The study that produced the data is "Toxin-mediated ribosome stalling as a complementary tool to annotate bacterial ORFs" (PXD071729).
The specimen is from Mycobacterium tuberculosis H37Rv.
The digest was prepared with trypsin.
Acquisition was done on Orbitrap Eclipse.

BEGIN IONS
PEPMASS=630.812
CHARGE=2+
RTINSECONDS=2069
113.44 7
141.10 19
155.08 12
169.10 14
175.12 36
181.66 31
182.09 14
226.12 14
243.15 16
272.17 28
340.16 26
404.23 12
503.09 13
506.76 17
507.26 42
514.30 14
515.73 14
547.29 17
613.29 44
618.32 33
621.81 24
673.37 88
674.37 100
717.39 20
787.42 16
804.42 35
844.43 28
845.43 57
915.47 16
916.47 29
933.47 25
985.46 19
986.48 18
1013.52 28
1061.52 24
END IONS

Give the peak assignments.
175.12 y1, 547.29 y5, 618.32 y6, 717.39 y7, 804.42 y8, 933.47 y9, 1061.52 y10, 985.46 b10, 182.09 b2-H2O, 621.81 prec-H2O 2+

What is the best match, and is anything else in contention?
QAQESVAAEATR, probability 99%